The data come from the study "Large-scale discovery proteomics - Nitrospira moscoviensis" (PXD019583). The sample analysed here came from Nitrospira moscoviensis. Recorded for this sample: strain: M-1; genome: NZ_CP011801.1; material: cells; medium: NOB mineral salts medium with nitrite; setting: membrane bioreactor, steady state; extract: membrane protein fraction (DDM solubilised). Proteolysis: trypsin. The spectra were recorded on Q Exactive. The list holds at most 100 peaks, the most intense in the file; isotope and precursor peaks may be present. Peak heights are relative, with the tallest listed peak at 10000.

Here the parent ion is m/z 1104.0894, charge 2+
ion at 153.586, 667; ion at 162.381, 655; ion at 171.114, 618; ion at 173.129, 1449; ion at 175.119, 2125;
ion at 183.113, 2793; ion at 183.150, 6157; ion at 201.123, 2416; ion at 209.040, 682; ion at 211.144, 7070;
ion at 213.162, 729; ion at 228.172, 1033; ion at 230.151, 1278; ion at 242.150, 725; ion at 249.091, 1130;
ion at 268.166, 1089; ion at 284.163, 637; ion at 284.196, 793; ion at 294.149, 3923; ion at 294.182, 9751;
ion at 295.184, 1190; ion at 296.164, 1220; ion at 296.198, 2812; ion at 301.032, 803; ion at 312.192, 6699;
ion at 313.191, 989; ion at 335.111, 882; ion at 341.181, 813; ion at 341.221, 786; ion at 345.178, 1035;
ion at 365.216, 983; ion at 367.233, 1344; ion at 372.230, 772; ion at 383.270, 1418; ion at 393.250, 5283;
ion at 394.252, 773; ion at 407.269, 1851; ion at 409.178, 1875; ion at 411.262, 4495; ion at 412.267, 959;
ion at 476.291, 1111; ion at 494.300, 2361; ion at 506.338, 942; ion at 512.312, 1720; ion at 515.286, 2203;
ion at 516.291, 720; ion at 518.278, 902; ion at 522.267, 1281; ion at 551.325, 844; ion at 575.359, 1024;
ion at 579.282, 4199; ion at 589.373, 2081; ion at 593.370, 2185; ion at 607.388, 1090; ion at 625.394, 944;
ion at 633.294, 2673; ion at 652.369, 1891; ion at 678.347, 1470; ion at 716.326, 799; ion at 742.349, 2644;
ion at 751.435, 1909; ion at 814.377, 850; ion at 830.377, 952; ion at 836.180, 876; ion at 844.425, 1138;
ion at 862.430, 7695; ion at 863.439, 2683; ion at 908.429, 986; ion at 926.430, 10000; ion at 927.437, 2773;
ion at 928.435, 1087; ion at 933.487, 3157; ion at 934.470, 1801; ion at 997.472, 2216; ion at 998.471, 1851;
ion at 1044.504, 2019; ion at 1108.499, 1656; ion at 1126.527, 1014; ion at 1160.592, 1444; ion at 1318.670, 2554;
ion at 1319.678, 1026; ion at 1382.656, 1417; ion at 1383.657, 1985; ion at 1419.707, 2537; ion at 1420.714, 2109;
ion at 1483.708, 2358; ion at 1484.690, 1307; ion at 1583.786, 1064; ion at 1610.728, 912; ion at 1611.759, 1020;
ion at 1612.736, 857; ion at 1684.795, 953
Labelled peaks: 173.129 is a2, 183.113 is b2-H2O, 201.123 is b2, 230.151 is y2-CH4SO, 294.149 is y2, 294.182 is internal TLP-H2O, 295.184 is internal TLP-H2O isotope, 296.198 is b3-H2O, 312.192 is internal TLP, 345.178 is y3-CH4SO, 393.250 is b4-H2O, 394.252 is b4-H2O isotope, 409.178 is y3, 411.262 is b4, 412.267 is b4 isotope, 506.338 is b5-H2O, 512.312 is internal PLTVT, 515.286 is y5-CH4SO, 516.291 is y5-CH4SO isotope, 522.267 is y4, 579.282 is y5, 607.388 is b6-H2O, 625.394 is b6, 633.294 is internal PSYGLD, 678.347 is y6-CH4SO, 742.349 is y6, 862.430 is y8-CH4SO, 863.439 is y8-CH4SO isotope, 908.429 is y8-H2O, 926.430 is y8, 927.437 is y8 isotope, 928.435 is y8 2nd isotope, 997.472 is y9, 998.471 is y9 isotope, 1108.499 is y10-NH3, 1160.592 is y11-CH4SO, 1318.670 is y13-CH4SO, 1319.678 is y13-CH4SO isotope, 1382.656 is y13, 1383.657 is y13 isotope, 1419.707 is y14-CH4SO, 1420.714 is y14-CH4SO isotope, 1483.708 is y14
Peptide call: VTLPLTVTGTVQAPSYGLDM[Oxidation]K, confident
Modifications: oxidation on M20
Elemental formula: C98H163N23O32S
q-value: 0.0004
Protein: AsmA domain-containing protein (NITMOv2_0201, A0A0K2G6P0)
Residues: 484-504